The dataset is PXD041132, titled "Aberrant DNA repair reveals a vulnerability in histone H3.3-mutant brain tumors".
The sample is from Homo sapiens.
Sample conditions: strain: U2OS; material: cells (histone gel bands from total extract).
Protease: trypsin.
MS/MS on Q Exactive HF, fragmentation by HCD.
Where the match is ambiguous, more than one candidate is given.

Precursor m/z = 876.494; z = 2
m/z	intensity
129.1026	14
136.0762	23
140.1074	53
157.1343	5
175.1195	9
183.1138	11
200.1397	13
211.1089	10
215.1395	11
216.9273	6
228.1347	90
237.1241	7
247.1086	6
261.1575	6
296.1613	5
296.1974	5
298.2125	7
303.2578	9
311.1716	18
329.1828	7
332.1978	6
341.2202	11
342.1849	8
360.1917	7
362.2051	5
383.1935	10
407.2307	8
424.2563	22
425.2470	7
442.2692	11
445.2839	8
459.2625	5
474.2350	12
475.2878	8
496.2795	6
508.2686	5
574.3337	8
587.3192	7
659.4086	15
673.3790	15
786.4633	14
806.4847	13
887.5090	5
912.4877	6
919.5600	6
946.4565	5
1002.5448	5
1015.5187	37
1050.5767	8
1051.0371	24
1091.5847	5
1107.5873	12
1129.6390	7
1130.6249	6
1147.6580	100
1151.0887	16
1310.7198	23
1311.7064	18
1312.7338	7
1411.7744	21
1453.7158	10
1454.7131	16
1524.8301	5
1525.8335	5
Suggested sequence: LNITYPMLFK(prop)LTNK
Confidence: 0.90
Modified residues: propionylation on K10; Calculated monoisotopic mass: 1750.9692 Da; Share of listed intensity explained: 61%; Bond coverage: 10 of 13; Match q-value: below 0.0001
Annotation:
* 261.1575 = y2
* 362.2051 = y3
* 475.2878 = y4
* 659.4086 = y5
* 806.4847 = y6
* 919.5600 = y7
* 1147.6580 = y9
* 574.3337 = y9++
* 1310.7198 = y10
* 1411.7744 = y11
* 1524.8301 = y12
* 228.1347 = b2
* 341.2202 = b3
* 442.2692 = b4
* 129.1026 = y1-H2O
* 1129.6390 = y9-H2O
* 1130.6249 = y9-NH3
* 211.1089 = b2-NH3
* 424.2563 = b4-H2O
* 425.2470 = b4-NH3
* 587.3192 = b5-H2O
* 200.1397 = a2
* 215.1395 = internal IT
* 298.2125 = internal K(prop)L
* 311.1716 = internal NIT-H2O
* 329.1828 = internal NIT
* 332.1978 = internal FK(prop)
* 342.1849 = internal PML
* 445.2839 = internal LFK(prop)
* 673.3790 = internal PMLFK(prop)
* 786.4633 = internal PMLFK(prop)L
* 136.0762 = Y immonium
* 1525.8335 = y12 M+1